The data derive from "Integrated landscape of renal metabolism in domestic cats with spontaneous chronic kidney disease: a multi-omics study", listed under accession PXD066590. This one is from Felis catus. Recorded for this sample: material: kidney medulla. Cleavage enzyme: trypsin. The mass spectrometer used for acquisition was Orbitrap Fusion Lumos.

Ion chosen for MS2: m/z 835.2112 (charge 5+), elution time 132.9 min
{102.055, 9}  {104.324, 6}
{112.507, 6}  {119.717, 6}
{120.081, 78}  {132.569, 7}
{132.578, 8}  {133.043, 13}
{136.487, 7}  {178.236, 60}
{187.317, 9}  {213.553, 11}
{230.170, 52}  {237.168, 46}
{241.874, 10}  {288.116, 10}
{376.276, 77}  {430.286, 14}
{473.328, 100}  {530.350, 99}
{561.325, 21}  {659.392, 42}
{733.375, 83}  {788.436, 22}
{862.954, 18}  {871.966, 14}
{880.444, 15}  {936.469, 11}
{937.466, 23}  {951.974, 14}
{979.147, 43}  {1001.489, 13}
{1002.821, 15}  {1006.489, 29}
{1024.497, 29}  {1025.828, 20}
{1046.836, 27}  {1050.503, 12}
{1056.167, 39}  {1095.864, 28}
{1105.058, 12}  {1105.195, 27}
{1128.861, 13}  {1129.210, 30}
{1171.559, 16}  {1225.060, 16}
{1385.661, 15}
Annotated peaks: y1 +K(tmt) 376.276; y2 +P 473.328; y2++ 237.168; y3 +G 530.350; y4 +E 659.392; y5 +E 788.436; b2 +(tmt)-TV 430.286; b3 +M 561.325; b5 +GD 733.375; b6 +F 880.444; b7 +G 937.466; b8 +S 1024.497; b9 +F 1171.559; b11 +VD 1385.661; b12++ +K(tmt) 871.966; b13++ +C(cam) 951.974; b18++ 1225.060; b20+++ +K(tmt)E 979.147; b21+++ +A 1002.821; b22+++ +C(cam) 1056.167; b23+++ +F 1105.195; b24+++ +A 1128.861; b8-H2O 1006.489; b12-H2O++ 862.954; immonium E 102.055; immonium F 120.081; immonium C(cam) 133.043; tag ion 230.170
Best candidate: (tmt)-TVMGDFGSFVDK(tmt)C(cam)C(cam)AAEDK(tmt)EAC(cam)FAEEGPK(tmt)
Match probability: 0.99
Next best: none found
Modifications: a TMT 6/10/11-plex tag on the N-terminus, a TMT 6/10/11-plex tag on K12, carbamidomethylation on C13, carbamidomethylation on C14, a TMT 6/10/11-plex tag on K19, carbamidomethylation on C22 and a TMT 6/10/11-plex tag on K29
Molecular formula: C169[13C]16H287N39[15N]4O57S4
Calculated mass: 4171.0182 Da
Precursor mass error: +0.3 ppm
Explained intensity: 77%
Bond coverage: 20 of 28
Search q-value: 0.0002
Protein match: Albumin (ALB, P49064)
Species: Felis catus
Precursor neutral mass: 4171.020 Da
Order not fixed by the main ion series: T1-V2, G4-D5, V10-D11, C14-D18, K19-E20